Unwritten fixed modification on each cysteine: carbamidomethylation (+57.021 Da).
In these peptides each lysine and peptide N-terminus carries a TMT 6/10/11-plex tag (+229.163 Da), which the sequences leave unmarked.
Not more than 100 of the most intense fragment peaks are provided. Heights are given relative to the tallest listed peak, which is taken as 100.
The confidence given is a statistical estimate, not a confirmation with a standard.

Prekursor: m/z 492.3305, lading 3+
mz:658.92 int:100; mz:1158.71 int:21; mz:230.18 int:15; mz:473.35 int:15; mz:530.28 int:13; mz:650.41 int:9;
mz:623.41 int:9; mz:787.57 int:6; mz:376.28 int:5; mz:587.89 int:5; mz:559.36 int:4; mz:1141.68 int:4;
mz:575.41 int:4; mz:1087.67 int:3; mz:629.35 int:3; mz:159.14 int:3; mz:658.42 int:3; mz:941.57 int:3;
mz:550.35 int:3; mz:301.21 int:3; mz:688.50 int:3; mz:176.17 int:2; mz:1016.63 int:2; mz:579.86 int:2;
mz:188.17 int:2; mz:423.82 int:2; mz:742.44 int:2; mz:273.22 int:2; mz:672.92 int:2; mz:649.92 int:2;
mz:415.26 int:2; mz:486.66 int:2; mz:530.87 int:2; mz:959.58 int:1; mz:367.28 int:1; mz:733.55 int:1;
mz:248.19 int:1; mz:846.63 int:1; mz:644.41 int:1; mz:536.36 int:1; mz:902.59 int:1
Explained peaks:
273.22	a1
301.21	b1
367.28	y2^2
376.28	y1
415.26	b2
423.82	y3^2
473.35	y4^2
486.66	precursor-NH3^3
530.28	b3
530.87	y5^2
550.35	b6^2
587.89	y6^2
629.35	b4
733.55	y2
742.44	b5
846.63	y3
Rank 1: ANDVLKK
Estimated confidence: high, 99%
PTMs: only the fixed ones
Formula: C58[13C]12H122N13[15N]3O17
Calculated monoisotopic mass: 1473.9487 Da
Bonds covered: 6 of 6
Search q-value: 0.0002
Taxon: Escherichia coli
Residues the ladder does not order: none

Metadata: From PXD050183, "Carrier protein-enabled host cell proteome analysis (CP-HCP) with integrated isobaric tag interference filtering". Sample: Escherichia coli. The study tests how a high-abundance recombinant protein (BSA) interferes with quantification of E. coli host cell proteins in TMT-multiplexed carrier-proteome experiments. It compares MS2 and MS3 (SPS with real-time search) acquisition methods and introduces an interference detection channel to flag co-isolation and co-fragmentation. Experimental condition: strain: DH5-alpha; material: cell lysate digest; medium: LB broth. The peptides result from digestion with trypsin. Instrument: Orbitrap Fusion (fragmentation by HCD).